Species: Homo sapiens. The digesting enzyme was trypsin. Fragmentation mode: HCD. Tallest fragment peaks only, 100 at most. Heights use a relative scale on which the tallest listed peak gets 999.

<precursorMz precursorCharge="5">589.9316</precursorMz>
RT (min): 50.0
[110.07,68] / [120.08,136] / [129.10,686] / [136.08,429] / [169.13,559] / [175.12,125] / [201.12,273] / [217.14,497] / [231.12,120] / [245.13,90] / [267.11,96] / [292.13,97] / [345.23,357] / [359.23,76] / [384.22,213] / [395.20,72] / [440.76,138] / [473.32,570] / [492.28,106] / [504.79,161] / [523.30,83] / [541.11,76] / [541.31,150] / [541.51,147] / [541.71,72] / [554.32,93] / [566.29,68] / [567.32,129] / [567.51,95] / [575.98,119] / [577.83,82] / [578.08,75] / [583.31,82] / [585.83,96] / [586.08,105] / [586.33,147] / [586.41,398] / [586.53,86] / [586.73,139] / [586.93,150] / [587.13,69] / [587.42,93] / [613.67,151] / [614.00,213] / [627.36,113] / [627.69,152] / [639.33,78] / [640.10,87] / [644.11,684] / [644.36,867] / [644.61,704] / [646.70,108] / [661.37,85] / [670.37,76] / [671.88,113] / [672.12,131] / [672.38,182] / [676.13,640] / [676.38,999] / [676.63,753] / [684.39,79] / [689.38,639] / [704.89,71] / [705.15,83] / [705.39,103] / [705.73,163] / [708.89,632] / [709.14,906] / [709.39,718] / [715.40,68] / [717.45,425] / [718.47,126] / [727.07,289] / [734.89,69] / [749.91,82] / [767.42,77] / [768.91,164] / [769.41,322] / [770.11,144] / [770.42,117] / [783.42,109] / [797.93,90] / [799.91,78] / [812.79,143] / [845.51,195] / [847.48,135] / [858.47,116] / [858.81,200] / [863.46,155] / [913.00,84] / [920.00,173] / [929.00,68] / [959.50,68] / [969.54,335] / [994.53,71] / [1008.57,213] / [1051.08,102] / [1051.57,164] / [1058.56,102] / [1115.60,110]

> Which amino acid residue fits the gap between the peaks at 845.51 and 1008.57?
The spacing comes out at 163.06. That corresponds to tyrosine (Y), residue mass 163.06.

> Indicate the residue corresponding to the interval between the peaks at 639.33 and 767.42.
The spacing of 128.09 matches lysine (K), whose residue mass is 128.09.

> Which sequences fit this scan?
1. LMKHEKLGEDRIQFLVYQMLKGLR, probability 0.99

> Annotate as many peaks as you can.
175.12 -> y1; 345.23 -> y3; 473.32 -> y4; 586.41 -> y5; 717.45 -> y6; 359.23 -> y6++; 845.51 -> y7; 1008.57 -> y8; 504.79 -> y8++; 554.32 -> y9++; 684.39 -> y11++; 627.36 -> y15+++; 670.37 -> y16+++; 689.38 -> y17+++; 727.07 -> y18+++; 812.79 -> y20+++; 858.47 -> y21+++; 541.11 -> y22^5; 567.32 -> y23^5; 245.13 -> b2; 639.33 -> b5; 767.42 -> b6; 384.22 -> b6++; 440.76 -> b7++; 863.46 -> b14++; 575.98 -> b14+++; 920.00 -> b15++; 613.67 -> b15+++; 969.54 -> b16++; 646.70 -> b16+++; 1051.08 -> b17++; 492.28 -> b4-H2O; 217.14 -> a2; 586.33 -> parent-H2O^5; 586.53 -> parent-NH3^5; 395.20 -> internal KHE; 523.30 -> internal KHEK; 110.07 -> H immonium; 120.08 -> F immonium; 136.08 -> Y immonium; 541.31 -> y22^5 isotope; 541.51 -> y22^5 2nd isotope; 541.71 -> y22^5 3rd isotope; 567.51 -> y23^5 isotope; 586.73 -> parent-NH3^5 isotope; 586.93 -> parent-NH3^5 2nd isotope; 587.13 -> parent-NH3^5 3rd isotope; 614.00 -> b15+++ isotope; 627.69 -> y15+++ isotope; 858.81 -> y21+++ isotope; 1051.57 -> b17++ isotope